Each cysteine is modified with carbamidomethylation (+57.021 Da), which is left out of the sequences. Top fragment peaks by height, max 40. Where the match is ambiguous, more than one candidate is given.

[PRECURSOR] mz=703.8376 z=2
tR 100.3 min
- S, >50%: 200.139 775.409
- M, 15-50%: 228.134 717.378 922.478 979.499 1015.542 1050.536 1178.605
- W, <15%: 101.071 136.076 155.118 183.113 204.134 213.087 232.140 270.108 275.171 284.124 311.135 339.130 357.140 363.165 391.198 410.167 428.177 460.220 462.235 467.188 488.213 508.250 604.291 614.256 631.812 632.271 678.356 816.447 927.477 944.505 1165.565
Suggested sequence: SGPDAGFPGLFEGR
Estimated probability: 0.99
Alternative assignments: none found
Mods: none
Chemical formula: C63H91N17O20
Theoretical neutral mass: 1405.6626 Da
Mass error: -1.4 ppm
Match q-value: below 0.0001
Measured neutral mass: 1405.661 Da
Order taken from the database: S1-G2, G9-L10, F11-E12, G13-R14
Fragment assignments: 213.087 -> internal-PD, 232.140 -> y2, 270.108 -> internal-GPD, 284.124 -> internal-PDA, 339.130 -> b4-18, 357.140 -> b4, 410.167 -> b5-18, 428.177 -> b5, 467.188 -> b6-18, 488.213 -> internal-PDAGF, 508.250 -> y4, 614.256 -> b7-18, 631.812 -> y12^2, 632.271 -> b7, 678.356 -> y6, 775.409 -> y7, 922.478 -> y8, 979.499 -> y9, 1050.536 -> y10, 1165.565 -> y11
Looks chimeric with: NIYAQVIDDVAGK (2+, m/z 703.37): 204.134 -> y2, 228.134 -> b2, 275.171 -> y3, 391.198 -> b3, 462.235 -> b4, 604.291 -> y6, 717.378 -> y7, 816.447 -> y8, 944.505 -> y9, 1015.542 -> y10, 1178.605 -> y11

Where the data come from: Protein digestion was performed with trypsin. Which instrument and fragmentation? Orbitrap Exploris 480 and HCD.